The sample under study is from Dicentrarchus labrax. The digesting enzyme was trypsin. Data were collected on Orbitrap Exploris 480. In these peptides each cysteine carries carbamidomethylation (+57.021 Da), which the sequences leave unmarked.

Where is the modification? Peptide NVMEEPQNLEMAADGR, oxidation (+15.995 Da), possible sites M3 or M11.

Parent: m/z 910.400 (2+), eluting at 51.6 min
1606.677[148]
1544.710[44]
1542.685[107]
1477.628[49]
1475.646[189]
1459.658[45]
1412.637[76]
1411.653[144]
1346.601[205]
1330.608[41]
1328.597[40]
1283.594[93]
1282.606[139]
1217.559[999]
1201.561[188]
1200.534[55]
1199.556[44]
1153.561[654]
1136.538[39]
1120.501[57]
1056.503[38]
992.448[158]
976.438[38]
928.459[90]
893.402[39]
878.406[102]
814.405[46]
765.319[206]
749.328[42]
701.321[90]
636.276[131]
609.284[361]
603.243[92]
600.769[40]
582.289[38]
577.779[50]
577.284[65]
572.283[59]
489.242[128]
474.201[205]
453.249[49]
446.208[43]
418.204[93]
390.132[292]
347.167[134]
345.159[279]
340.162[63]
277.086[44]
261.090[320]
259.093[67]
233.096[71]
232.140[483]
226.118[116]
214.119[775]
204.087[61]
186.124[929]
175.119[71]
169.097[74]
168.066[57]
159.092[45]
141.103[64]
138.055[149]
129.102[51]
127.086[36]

The evidence from b3 at 345.159, y11²⁺ at 609.284 and y11 at 1217.559 fits M11 and not M3. NVMEEPQNLEM[Oxidation]AADGR, with M11 as the site.

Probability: 99%
Peaks accounted for:
- y1, 175.119
- a2, 186.124
- b2, 214.119
- internal PQ, 226.118
- y2, 232.140
- internal ME-CO, 233.096
- internal EE, 259.093
- internal ME, 261.090
- internal EM[Oxidation], 277.086
- internal PQN, 340.162
- b3, 345.159
- y3, 347.167
- internal MEE, 390.132
- y4, 418.204
- a4, 446.208
- b4, 474.201
- y5, 489.242
- y11-CH4SO²⁺, 577.284
- internal PQNLE, 582.289
- y11-NH3²⁺, 600.769
- b5, 603.243
- y11²⁺, 609.284
- y6, 636.276
- y7-CH4SO, 701.321
- y7, 765.319
- y8-CH4SO, 814.405
- y8, 878.406
- y9, 992.448
- y10-CH4SO, 1056.503
- y10, 1120.501
- y11-CH4SO, 1153.561
- y11-H2O, 1199.556
- y11-NH3, 1200.534
- y11, 1217.559
- y12-CH4SO, 1282.606
- y12-H2O, 1328.597
- y12, 1346.601
- y13-CH4SO, 1411.653
- y13, 1475.646
- y14-CH4SO, 1542.685
- y14, 1606.677